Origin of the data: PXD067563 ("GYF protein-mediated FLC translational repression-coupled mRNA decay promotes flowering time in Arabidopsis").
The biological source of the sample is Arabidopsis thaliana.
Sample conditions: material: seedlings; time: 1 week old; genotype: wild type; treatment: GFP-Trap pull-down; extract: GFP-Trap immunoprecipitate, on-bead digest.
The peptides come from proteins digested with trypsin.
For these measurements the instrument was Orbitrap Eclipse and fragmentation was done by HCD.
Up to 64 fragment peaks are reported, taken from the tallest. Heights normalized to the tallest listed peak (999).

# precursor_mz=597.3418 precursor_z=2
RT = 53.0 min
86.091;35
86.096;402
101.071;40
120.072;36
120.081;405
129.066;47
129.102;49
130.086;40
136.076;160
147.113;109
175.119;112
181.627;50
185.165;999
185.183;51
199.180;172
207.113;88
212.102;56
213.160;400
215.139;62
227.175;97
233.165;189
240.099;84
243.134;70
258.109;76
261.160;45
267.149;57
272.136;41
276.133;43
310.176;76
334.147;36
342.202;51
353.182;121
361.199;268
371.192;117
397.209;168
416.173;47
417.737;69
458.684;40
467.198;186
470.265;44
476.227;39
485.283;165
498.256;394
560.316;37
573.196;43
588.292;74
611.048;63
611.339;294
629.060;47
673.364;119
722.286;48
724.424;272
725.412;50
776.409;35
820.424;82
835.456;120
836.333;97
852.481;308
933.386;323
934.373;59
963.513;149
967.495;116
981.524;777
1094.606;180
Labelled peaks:
86.096 → L/I immonium
101.071 → Q immonium
129.102 → y1-H2O
130.086 → y1-NH3
136.076 → Y immonium
147.113 → y1
185.165 → a2
199.180 → internal LL-CO
213.160 → b2
215.139 → internal LT
227.175 → internal LL
240.099 → internal EQ-H2O
243.134 → internal LE
258.109 → internal EQ
310.176 → y2
342.202 → b3
353.182 → internal LEQ-H2O
371.192 → internal LEQ
397.209 → y3
417.737 → y7-H2O++
470.265 → b4
498.256 → y4
611.339 → y5
724.424 → y6
835.456 → y7-NH3
852.481 → y7
963.513 → y8-H2O
981.524 → y8
1094.606 → y9
First choice: VLEQLLTSYK [99%]
Modifications: none | Chemical formula: C55H92N12O17 | Calculated monoisotopic mass: 1192.6703 Da | Precursor mass error: -1.1 ppm | Intensity explained: 65% | Cleavages seen: 9 of 9 | Source protein: Aldehyde dehydrogenase family 7 member B4 (ALDH7B4, Q9SYG7) | Measured neutral mass: 1192.669 Da